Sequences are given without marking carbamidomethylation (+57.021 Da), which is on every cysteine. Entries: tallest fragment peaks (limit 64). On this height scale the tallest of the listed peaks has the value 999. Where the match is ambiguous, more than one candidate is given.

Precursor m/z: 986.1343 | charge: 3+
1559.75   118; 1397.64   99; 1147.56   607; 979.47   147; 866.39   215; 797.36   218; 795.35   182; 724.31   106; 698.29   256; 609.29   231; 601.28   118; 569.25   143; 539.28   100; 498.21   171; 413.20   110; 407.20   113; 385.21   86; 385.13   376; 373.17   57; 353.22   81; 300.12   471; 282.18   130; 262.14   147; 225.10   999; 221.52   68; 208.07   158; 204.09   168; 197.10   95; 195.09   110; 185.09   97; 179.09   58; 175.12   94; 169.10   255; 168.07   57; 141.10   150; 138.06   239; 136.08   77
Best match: SHCIAEVKEDDLPSDLPALAADFAEDK
Assignment confidence: 0.99
Chemical formula: C127H198N32O47S
Theoretical neutral mass: 2955.3808 Da
Precursor error: +0.1 ppm
Share of listed intensity explained: 81%
From protein: Albumin (ALB, P35747)
Protein positions: 310-336
Organism: Equus caballus
Measured neutral mass: 2955.381 Da
Stretches of unproven order: S1-H2, K8-L12, P13-L16, P17-A18, F23-E25, D26-K27
Explained peaks:
mz,ion
141.10,internal PA-CO
169.10,internal PA
185.09,internal PS
197.10,a2
225.10,b2
262.14,y2
282.18,internal LPA
300.12,internal PSD
353.22,internal PALA
373.17,y3-H2O
385.13,b3
413.20,internal DLPS
498.21,b4
539.28,internal PALAAD
569.25,b5
609.29,y5
698.29,b6
724.31,y6
795.35,y7
797.36,b7
866.39,y8
979.47,y9
1147.56,y11
1397.64,b12
1559.75,y15

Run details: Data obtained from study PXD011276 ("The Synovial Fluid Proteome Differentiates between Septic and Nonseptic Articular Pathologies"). The biological source of the sample is Equus caballus. Sample details: material: synovial fluid; health: osteoarthritis; extract: ProteoMiner low-abundance protein enrichment, on-bead tryptic digest. Cleaved with trypsin. MS/MS acquired on Q Exactive.